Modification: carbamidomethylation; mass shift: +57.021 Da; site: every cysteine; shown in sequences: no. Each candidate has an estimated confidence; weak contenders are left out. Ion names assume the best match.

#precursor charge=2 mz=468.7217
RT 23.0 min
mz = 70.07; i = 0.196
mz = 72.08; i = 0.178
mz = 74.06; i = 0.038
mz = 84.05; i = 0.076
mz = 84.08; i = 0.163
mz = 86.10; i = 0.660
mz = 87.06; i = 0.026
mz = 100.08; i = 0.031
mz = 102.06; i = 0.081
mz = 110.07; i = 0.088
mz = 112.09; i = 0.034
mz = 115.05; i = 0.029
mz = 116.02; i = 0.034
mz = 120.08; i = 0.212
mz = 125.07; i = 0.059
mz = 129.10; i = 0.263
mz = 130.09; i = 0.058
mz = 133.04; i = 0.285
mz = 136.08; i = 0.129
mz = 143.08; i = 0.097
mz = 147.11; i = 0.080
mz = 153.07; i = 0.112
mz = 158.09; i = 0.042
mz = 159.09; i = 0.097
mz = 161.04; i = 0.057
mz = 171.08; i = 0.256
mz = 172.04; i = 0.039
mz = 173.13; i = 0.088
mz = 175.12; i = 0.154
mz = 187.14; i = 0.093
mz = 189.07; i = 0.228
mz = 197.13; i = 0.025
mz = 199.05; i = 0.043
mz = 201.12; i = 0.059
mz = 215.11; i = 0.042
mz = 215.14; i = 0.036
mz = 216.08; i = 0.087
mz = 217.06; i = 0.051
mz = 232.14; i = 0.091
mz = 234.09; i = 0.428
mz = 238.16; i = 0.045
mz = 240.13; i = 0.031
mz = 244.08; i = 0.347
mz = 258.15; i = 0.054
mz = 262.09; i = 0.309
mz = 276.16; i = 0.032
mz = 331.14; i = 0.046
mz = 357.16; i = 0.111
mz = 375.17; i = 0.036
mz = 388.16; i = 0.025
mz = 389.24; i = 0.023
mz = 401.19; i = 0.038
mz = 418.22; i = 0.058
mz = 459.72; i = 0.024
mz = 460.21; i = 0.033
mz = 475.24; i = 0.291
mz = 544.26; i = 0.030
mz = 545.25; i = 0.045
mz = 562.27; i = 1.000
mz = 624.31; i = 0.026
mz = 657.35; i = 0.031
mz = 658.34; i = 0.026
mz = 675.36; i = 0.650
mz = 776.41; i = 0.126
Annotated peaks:
  175.12 y_1 +R
  232.14 y_2 +G
  418.22 y_3 +W
  475.24 y_4 +G
  562.27 y_5 +S
  675.36 y_6 +I
  776.41 y_7 +T
  262.09 b_2 +CT
  375.17 b_3 +I
  158.09 y_1-NH3
  215.11 y_2-NH3
  401.19 y_3-NH3
  544.26 y_5-H2O
  545.25 y_5-NH3
  657.35 y_6-H2O
  658.34 y_6-NH3
  244.08 b_2-H2O
  357.16 b_3-H2O
  133.04 a_1
  234.09 a_2
  459.72 p-H2O++
  460.21 p-NH3++
  173.13 internal IS-CO
  187.14 internal TI-CO
  197.13 internal TI-H2O
  201.12 internal IS
  215.14 internal TI
  240.13 internal ISG-H2O
  258.15 internal ISG
  331.14 internal SGW
  388.16 internal SGWG
  74.06 immonium T
  86.10 immonium L/I
  112.09 immonium R-NH3
  159.09 immonium W
Sequence: CTISGWGR (high)
Mods: only the fixed ones; Formula: C39H61N13O12S; Error: +0.5 ppm; Share of listed intensity explained: 66%; Backbone bonds with an ion: 7 of 7; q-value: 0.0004; Neutral mass: 935.429 Da

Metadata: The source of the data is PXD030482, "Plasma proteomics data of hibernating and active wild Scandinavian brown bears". Sample origin: Ursus arctos arctos. Sample details: material: blood plasma (EDTA); extract: 50K MWCO filter permeate. Peptides were produced with trypsin as the protease. The instrument was Q Exactive HF, and the fragmentation method was HCD.